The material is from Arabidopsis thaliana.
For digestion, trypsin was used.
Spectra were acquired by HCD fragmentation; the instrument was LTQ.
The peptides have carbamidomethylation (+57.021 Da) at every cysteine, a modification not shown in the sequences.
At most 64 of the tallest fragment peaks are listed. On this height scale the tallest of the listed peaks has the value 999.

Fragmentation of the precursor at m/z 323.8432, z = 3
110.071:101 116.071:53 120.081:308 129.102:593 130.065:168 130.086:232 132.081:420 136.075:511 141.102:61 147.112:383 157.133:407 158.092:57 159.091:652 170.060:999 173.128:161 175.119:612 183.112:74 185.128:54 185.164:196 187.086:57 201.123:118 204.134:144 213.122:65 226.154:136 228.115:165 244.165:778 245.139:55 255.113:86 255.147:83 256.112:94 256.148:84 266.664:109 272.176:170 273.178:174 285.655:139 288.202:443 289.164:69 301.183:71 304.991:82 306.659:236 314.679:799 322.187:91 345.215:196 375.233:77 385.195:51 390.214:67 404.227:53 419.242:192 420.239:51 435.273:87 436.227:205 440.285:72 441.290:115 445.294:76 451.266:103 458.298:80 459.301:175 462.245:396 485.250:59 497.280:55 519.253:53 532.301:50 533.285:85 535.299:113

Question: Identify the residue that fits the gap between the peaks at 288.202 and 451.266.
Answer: The observed gap, 163.064, agrees with the residue mass of tyrosine (Y), 163.063.

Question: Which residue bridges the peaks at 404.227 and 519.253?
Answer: Here the gap is 115.026, a match for aspartate (D) with its residue mass of 115.027.

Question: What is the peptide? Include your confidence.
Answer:
1) KQFDYIR (0.90)

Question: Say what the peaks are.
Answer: {"120.081": "b2-H2O++", "136.075": "immonium Y", "158.092": "y1-NH3+", "175.119": "y1+", "288.202": "y2+", "404.227": "b3+", "451.266": "y3+", "519.253": "b4+"}

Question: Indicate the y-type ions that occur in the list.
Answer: y1, y2 and y3.

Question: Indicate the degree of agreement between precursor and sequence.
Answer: That is an error of -0.2 ppm, since the calculated m/z is 323.8433.

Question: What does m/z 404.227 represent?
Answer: The m/z 404.227 peak is b3+, meaning the first 3 residues (KQF), charge 1+.

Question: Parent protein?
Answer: Vacuolar protein-sorting-associated protein 33 homolog (VPS33, Q94KJ7), residues 411 to 417; it is shared, with other genes numbering 2.